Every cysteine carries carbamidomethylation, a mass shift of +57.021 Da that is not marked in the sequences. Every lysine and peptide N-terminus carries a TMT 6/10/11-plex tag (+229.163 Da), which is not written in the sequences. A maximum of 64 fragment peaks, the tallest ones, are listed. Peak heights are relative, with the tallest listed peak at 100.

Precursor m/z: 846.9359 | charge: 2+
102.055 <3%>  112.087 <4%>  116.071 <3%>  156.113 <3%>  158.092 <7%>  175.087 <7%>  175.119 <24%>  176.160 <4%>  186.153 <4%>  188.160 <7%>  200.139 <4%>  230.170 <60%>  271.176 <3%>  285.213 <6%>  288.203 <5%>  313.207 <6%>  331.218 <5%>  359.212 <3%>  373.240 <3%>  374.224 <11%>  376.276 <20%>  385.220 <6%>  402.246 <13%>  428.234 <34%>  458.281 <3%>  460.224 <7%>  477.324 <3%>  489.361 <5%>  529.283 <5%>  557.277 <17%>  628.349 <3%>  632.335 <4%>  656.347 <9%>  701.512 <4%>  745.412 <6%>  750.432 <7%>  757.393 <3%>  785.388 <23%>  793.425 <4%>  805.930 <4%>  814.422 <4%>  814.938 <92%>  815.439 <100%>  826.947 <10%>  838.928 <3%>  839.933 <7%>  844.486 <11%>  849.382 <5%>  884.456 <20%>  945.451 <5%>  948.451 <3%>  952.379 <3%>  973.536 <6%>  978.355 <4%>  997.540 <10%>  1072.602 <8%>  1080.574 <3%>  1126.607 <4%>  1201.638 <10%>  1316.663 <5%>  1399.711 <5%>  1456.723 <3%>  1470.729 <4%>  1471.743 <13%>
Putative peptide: M(ox)DEVEVLTENLR [0.99]
PTMs: oxidation on M1 | Calculated monoisotopic mass: 1691.8603 Da | Mass error: -1.8 ppm | Matched intensity: 71% | Bonds covered: 10 of 11 | Species: Mus musculus | Precursor neutral mass: 1691.857 Da
What each peak is:
- precursor-CH4SO++ iso1, 815.439
- precursor-CH4SO++, 814.938
- whole tag, 230.170
- b(2)-CH4SO+, 428.234
- y(1)+, 175.119
- b(5)-CH4SO+, 785.388
- b(6)-CH4SO+, 884.456
- b(3)-CH4SO+, 557.277
- y(3)+, 402.246
- y(7)+, 844.486
- b(7)-CH4SO+, 997.540
- y(10)+, 1201.638
- b(4)-CH4SO+, 656.347
- y(9)+, 1072.602
- y(1)-NH3+, 158.092
- y(3)-NH3+, 385.220
- y(6)+, 745.412
- y(8)+, 973.536
- b(5)+, 849.382
- y(2)+, 288.203
- y(11)+, 1316.663
- y(5)+, 632.335
- imm R-NH3, 112.087
- imm E, 102.055
- b(6)+, 948.451
- y(2)-NH3+, 271.176

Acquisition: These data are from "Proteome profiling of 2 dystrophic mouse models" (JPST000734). The sample was prepared from Mus musculus. Experimental condition: strain: C57BL/6 background; material: tibialis anterior muscle; health: mixed: healthy and Duchenne muscular dystrophy models; time: 16 weeks of age; multiplexed genotypes: wild type, mdx, mdx52 (3 mice each); fraction: IEF fraction 14. Protease for the digest: trypsin. Instrument: Q Exactive (fragmentation by HCD).